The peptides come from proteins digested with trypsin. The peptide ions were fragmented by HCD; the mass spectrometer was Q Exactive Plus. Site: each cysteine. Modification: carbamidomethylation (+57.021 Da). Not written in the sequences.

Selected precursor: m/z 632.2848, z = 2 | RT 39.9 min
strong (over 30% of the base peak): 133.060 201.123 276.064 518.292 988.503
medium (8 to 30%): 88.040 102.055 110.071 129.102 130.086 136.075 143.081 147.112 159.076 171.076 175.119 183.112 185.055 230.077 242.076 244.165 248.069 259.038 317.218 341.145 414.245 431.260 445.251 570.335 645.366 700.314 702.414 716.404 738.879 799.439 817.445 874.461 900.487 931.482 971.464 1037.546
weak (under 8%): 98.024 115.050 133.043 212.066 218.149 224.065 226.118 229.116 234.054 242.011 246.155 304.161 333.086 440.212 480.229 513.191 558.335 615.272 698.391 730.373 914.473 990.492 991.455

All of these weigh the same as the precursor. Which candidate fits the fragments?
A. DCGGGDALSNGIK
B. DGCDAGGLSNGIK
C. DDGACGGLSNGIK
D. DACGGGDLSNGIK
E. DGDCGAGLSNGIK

A, namely DCGGGDALSNGIK.

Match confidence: confident
Ions assigned:
  88.040 a1
  129.102 y1-18
  130.086 y1-17
  133.043 imm C(cam)
  147.112 y1
  230.077 internal GGD
  248.069 a2
  276.064 b2
  317.218 y3
  333.086 b3
  431.260 y4
  518.292 y5
  702.414 y7
  817.445 y8
  874.461 y9
  931.482 y10
  988.503 y11